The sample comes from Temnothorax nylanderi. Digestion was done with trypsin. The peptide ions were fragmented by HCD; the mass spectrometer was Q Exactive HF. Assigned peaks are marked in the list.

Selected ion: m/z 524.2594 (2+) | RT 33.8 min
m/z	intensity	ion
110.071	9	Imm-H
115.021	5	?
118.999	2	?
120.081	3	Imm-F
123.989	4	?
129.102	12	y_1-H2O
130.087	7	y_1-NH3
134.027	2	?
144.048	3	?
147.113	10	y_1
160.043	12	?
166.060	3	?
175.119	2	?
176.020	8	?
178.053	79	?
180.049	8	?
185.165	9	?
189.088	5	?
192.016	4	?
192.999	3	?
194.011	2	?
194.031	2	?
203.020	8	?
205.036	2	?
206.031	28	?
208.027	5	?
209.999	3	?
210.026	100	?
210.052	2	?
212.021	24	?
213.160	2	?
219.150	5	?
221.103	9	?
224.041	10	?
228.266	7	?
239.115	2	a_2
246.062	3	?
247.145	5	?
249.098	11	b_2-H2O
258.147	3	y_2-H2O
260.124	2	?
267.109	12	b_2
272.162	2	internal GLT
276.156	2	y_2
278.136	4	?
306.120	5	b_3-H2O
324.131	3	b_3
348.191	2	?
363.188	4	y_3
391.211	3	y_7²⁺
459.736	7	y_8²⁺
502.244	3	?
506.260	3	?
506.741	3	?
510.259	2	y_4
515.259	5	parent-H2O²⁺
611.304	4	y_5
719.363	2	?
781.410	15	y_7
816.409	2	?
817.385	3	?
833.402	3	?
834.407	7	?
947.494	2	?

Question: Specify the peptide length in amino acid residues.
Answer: Peptide length = 9 residues.

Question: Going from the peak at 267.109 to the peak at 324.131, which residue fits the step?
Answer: A gap of 57.022 fits glycine (G), residue mass 57.021.

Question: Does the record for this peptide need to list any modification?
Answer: None to report.

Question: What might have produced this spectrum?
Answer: EHGLTFSEK
Reliability: 0.99
Competing matches: -

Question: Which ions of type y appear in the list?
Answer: y1, y2, y3, y4, y5, y7 and y8.

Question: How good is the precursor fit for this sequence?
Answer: The expected m/z is 524.2589, making the error +0.9 ppm.

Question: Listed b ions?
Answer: b2 and b3.

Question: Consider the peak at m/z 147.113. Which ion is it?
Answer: That's y_1 at m/z 147.113, in other words the last residue (K), charge 1+.